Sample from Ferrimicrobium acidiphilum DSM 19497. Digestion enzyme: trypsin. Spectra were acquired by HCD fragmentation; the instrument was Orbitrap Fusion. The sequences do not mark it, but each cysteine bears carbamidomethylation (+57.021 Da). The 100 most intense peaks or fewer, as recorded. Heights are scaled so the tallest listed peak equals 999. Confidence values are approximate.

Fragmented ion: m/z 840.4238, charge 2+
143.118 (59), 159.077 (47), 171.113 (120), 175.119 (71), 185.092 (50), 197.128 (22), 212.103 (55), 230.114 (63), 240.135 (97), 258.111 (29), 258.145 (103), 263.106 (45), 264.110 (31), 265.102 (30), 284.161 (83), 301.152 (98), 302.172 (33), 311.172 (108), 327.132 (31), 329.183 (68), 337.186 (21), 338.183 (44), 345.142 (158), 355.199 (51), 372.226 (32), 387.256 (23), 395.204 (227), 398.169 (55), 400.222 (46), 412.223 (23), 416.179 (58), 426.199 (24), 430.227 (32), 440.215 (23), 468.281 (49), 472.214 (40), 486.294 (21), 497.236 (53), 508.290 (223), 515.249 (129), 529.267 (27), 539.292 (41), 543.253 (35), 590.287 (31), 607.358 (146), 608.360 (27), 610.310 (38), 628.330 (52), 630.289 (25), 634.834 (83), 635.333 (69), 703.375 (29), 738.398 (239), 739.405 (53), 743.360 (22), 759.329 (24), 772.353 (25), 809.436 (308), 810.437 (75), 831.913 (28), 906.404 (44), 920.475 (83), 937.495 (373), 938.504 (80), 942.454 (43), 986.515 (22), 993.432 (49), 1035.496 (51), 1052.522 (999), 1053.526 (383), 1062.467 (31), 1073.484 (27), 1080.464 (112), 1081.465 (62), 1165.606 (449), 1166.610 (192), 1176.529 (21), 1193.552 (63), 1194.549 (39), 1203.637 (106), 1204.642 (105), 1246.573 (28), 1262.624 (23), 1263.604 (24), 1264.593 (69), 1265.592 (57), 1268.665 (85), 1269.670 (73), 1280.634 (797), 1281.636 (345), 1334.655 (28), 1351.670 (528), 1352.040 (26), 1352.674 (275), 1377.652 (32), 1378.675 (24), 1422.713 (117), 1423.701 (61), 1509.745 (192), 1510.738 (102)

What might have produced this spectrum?
VASAADIDQAMVLGYR, 99%

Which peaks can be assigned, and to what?
1052.522 is y9; 1280.634 is y11; 1351.670 is y12; 1165.606 is y10; 1053.526 is y9 M+1; 937.495 is y8; 1281.636 is y11 M+1; 809.436 is y7; 1352.674 is y12 M+1; 738.398 is y6; 395.204 is y3; 508.290 is y4; 1509.745 is y14; 1166.610 is y10 M+1; 345.142 is internal-SAAD; 607.358 is y5; 515.249 is b6; 171.113 is b2; 1422.713 is y13; 311.172 is b4-H2O; 258.145 is b3; 1510.738 is y14 M+1; 301.152 is internal-ASAA; 240.135 is b3-H2O; 920.475 is y8-NH3; 938.504 is y8 M+1; 810.437 is y7 M+1; 175.119 is y1; 329.183 is b4; 230.114 is internal-ASA; 143.118 is a2; 212.103 is internal-ASA-H2O; 739.405 is y6 M+1; 497.236 is b6-H2O; 628.330 is b7; 1035.496 is y9-NH3; 159.077 is internal-AS; 400.222 is b5; 338.183 is y2; 942.454 is b10; 372.226 is a5; 258.111 is internal-AAD; 831.913 is precursor-NH3²⁺; 1334.655 is y12-NH3; 608.360 is y5 M+1; 1263.604 is y11-NH3; 1262.624 is y11-H2O; 743.360 is b8